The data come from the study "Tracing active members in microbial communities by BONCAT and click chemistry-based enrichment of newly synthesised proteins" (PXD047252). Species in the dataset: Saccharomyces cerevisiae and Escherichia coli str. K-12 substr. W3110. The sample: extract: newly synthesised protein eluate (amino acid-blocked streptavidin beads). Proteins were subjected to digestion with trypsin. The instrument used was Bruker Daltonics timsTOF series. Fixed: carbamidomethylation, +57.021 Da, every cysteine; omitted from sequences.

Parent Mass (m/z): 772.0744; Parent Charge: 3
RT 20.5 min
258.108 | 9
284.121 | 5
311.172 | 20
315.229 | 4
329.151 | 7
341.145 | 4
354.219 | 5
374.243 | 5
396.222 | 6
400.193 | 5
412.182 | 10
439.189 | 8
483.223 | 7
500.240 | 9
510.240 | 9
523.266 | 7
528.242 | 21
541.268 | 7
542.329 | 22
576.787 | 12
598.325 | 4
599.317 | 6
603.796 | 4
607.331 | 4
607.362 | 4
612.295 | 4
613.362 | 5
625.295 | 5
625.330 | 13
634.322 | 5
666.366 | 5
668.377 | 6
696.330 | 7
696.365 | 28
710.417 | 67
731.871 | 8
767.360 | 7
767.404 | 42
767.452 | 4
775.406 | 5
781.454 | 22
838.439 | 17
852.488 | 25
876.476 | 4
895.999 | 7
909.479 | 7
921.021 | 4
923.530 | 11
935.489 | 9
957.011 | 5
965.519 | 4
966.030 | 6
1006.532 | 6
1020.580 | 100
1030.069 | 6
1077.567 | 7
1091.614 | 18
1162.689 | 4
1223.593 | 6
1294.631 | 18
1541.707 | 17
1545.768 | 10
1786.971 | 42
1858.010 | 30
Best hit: GEAGAAAPAAKQEAAPAAAPAPAAGVK
Probability: 99%
Next best: -
Mods: none | Molecular formula: C100H164N30O33 | Bonds covered: 17 of 26 | Specificity: one end was not made by the enzyme
Peak annotations: [(258.108, "b3"), (311.172, "internal-AAAP"), (374.243, "y4"), (396.222, "internal-PAAGV"), (439.189, "b6-H2O"), (528.242, "b7"), (542.329, "y6"), (576.787, "b13^2"), (603.796, "b14-NH3^2"), (612.295, "b14^2"), (613.362, "y7"), (625.295, "b8"), (625.330, "internal-PAAKQE"), (696.330, "b9"), (710.417, "y8"), (731.871, "b17^2"), (767.360, "b10"), (781.454, "y9"), (852.488, "y10"), (923.530, "y11"), (935.489, "b22^2"), (1020.580, "y12"), (1091.614, "y13"), (1223.593, "b14"), (1294.631, "b15"), (1786.971, "y20"), (1858.010, "y21")]